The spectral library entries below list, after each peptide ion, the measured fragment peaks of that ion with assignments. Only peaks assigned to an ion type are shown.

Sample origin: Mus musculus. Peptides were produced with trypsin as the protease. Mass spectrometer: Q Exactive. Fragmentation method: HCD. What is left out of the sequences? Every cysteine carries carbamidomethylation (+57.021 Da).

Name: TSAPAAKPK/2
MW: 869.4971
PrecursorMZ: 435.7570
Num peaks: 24
70.066 100 imm. P
74.061 40 a1
84.081 45 imm. K-NH3
101.107 4 imm. K
129.103 80 y1-H2O
130.087 15 y1-NH3
147.113 24 y1
161.093 3 a2
171.077 9 b2-H2O
189.087 6 b2
226.155 8 y2-H2O
240.135 18 internal APA
242.114 3 b3-H2O
244.166 22 y2
271.177 3 internal AAK
297.192 11 internal AKP
306.198 39 y6++
311.171 3 internal APAA
368.230 15 internal PAAK
443.300 8 y4
514.334 12 y5
611.391 29 y6
682.430 3 y7
769.452 4 y8
Match probability: 0.99

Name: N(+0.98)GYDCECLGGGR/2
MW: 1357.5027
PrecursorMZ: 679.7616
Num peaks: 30
112.087 3 imm. R-NH3
133.043 9 imm. C(cam)
136.076 100 imm. Y
145.062 4 a2
158.093 3 y1-NH3
173.057 8 b2
175.120 10 y1
193.098 5 internal GY-CO
221.092 2 internal GY
232.141 5 y2
276.066 6 internal DC
279.100 7 internal YD
289.163 14 y3
290.083 3 internal CE
308.126 8 a3
318.110 4 b3-H2O
336.121 7 b3
346.184 47 y4
433.137 5 b4-H2O
451.147 12 b4
454.692 6 y8++
459.268 19 y5
593.735 4 y10++
619.300 29 y6
730.324 3 y7-H2O
748.342 26 y7
908.372 34 y8
1023.400 36 y9
1186.468 4 y10
1243.475 3 y11
Match probability: 0.99